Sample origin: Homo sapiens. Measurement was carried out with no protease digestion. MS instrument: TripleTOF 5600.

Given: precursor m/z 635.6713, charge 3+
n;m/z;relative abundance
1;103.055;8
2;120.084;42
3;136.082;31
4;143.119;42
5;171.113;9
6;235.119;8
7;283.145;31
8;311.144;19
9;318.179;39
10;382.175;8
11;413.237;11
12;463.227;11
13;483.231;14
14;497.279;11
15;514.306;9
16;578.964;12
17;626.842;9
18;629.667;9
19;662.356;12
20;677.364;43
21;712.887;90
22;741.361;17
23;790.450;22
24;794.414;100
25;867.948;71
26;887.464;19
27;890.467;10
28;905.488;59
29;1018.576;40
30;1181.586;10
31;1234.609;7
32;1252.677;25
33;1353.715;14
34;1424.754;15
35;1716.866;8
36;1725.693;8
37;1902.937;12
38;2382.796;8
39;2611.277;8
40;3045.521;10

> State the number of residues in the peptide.
Length: 16 residues.

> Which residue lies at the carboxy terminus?
Lysine, i.e. K.

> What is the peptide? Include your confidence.
GIFYATSFLDLYRNPK
Confidence: 99%
Other possibilities: nothing close

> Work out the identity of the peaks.
143.119 (a2) | 171.113 (b2) | 318.179 (b3) | 382.175 (int FYA) | 463.227 (b4-H2O) | 497.279 (y4-NH3) | 514.306 (y4) | 578.964 (y14+++) | 626.842 (y10++) | 629.667 (p-H2O+++) | 677.364 (y5) | 712.887 (y12++) | 790.450 (y6) | 794.414 (y13++) | 867.948 (y14++) | 887.464 (y7-H2O) | 905.488 (y7) | 1018.576 (y8) | 1252.677 (y10) | 1353.715 (y11) | 1424.754 (y12) | 1716.866 (y14-H2O)